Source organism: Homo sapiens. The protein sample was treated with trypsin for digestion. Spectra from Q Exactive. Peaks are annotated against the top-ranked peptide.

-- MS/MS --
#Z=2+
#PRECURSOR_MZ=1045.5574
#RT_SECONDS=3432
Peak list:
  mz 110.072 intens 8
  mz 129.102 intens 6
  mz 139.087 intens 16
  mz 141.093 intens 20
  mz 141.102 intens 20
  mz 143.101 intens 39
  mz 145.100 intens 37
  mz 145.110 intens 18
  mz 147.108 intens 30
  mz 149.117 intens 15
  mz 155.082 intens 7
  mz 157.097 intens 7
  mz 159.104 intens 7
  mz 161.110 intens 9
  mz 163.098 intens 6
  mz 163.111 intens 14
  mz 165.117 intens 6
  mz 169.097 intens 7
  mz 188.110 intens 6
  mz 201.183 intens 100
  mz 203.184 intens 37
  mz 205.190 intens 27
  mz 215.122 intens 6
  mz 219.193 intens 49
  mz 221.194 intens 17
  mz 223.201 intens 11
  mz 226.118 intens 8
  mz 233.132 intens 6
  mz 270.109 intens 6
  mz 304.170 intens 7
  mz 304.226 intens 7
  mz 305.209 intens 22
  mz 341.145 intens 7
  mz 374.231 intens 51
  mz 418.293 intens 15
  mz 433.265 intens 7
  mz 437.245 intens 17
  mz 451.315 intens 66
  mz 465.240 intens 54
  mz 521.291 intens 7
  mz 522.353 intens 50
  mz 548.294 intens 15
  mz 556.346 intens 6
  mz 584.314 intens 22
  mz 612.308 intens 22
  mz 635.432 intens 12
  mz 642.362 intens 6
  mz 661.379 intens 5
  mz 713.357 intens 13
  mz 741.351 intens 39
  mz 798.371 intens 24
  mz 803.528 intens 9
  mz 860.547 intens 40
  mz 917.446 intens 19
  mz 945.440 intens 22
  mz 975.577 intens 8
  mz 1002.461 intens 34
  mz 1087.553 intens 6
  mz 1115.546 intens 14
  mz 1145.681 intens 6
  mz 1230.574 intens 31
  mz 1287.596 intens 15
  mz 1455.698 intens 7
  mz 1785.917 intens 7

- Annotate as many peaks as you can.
  * 451.315 = y1
* 465.240 = b1
* 522.353 = y2
* 860.547 = y6
* 741.351 = b3
* 1002.461 = b6
* 1230.574 = b8
* 798.371 = b4
* 305.209 = whole tag
* 945.440 = b5
* 584.314 = a2
* 612.308 = b2
* 141.102 = int(PA-CO)
* 917.446 = a5
* 437.245 = a1
* 1287.596 = b9
* 1115.546 = b7
* 713.357 = a3
* 635.432 = y3
* 803.528 = y5
* 226.118 = int(GPA)
* 975.577 = y7
* 169.097 = int(PA)
* 1455.698 = b11
* 341.145 = int(DGPA)
* 155.082 = int(GP)
* 270.109 = int(DGP)
* 1087.553 = a7
* 1145.681 = y9

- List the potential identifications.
  [iTRAQ8plex]-C[Carbamidomethyl]FEGFGIDGPAIAK[iTRAQ8plex] (confidence 0.99)

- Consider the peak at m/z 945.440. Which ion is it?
  The ion b5 accounts for m/z 945.440: the first 5 residues (CFEGF), charge 1+.

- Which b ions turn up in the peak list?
  b1, b2, b3, b4, b5, b6, b7, b8, b9 and b11.